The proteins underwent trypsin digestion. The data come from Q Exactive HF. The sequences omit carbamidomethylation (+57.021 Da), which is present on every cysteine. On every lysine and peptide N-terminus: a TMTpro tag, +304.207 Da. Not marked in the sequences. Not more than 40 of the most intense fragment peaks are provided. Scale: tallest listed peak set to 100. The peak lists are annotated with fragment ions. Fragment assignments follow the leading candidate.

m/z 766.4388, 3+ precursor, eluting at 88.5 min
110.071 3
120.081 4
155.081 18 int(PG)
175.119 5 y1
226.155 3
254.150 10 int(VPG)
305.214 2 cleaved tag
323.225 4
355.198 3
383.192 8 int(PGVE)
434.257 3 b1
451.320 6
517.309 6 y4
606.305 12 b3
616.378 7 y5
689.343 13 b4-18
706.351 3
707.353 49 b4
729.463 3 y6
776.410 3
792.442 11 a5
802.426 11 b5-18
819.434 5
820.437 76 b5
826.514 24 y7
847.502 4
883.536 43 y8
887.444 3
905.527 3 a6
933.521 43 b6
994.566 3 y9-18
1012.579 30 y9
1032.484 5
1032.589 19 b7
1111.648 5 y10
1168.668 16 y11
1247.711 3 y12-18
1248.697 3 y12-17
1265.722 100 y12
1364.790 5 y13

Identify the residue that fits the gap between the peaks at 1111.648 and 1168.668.
The separation is 57.020, consistent with glycine (G) at residue mass 57.021.

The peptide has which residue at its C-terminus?
Arginine, written R.

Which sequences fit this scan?
EGDTIIVPGVEGPIVTQIR
Posterior probability: 99%
Competing matches: none

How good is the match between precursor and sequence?
m/z calculated: 766.4394. Resulting error: -0.8 ppm.

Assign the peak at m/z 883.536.
The ion observed at m/z 883.536 is y8. It represents the last 8 residues (GPIVTQIR), charge 1+.

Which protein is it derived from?
Eukaryotic translation initiation factor 5B (Eif5b, B2GUV7), residues 880 to 898 (shared; other genes: 2).

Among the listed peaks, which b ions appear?
b1, b3, b4, b5, b6 and b7.